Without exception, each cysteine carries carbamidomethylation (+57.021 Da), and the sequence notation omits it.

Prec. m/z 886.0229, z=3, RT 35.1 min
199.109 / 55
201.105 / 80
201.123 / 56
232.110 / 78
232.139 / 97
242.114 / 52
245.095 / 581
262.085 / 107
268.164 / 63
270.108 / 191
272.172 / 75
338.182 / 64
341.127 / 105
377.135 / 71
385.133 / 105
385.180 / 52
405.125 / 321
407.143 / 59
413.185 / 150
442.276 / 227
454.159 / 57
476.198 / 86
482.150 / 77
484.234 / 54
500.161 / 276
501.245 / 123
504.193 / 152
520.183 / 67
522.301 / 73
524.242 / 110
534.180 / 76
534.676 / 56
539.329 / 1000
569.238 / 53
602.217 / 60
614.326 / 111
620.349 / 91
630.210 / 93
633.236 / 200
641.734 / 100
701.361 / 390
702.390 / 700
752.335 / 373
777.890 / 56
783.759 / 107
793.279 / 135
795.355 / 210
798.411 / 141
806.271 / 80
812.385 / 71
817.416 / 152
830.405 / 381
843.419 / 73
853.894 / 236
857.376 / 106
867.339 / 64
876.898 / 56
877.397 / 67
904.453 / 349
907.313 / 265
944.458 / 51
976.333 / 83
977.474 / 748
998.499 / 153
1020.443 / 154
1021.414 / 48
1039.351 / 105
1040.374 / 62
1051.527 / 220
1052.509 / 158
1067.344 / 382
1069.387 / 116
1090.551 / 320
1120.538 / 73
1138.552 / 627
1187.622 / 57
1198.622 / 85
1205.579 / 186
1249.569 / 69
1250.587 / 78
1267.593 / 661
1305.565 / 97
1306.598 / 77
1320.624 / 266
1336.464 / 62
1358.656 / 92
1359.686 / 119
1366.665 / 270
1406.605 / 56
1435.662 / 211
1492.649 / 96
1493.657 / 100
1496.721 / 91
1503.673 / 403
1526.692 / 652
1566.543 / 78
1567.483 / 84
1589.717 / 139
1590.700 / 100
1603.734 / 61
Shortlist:
1) TCACHYNCPGDN(+0.98)DIFESLYYR (0.98)
Molecular formula: C113H158N30O39S3; Calculated mass: 2655.0465 Da; Matched intensity: 33%; Bond coverage: 16 of 20; Observed mass: 2655.047 Da; Order not shown by the fragments: T1-C2, A3-H5, Y20-R21
Ion assignments: 262.085 b2; 270.108 internal PGD; 338.182 y2; 385.133 internal PGDN(+0.98); 454.159 b7++; 500.161 internal PGDN(+0.98)D; 501.245 y3; 534.180 b8++; 602.217 b10-H2O++; 614.326 y4; 630.210 b5; 701.361 y5; 783.759 b13++; 793.279 b6; 795.355 y13++; 812.385 y6-H2O; 830.405 y6; 907.313 b7; 977.474 y7; 1039.351 a8; 1067.344 b8; 1069.387 b18-H2O++; 1090.551 y8; 1205.579 y9; 1320.624 y10; 1336.464 b11; 1435.662 y11; 1492.649 y12; 1493.657 y12 M+1; 1589.717 y13

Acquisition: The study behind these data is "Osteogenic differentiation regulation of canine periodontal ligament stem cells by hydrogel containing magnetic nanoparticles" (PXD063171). The sample was prepared from Canis lupus lupus. Proteins extracted in urea/TEAB with protease inhibitor (EasyPep kit), reduced with TCEP, alkylated with iodoacetamide, digested 3 h, cleaned up, dried and resuspended in 0.1% formic acid; analysed on a Q Exactive. The sample: material: periodontal ligament stem cells. Digestion was done with trypsin. These spectra were measured on Q Exactive.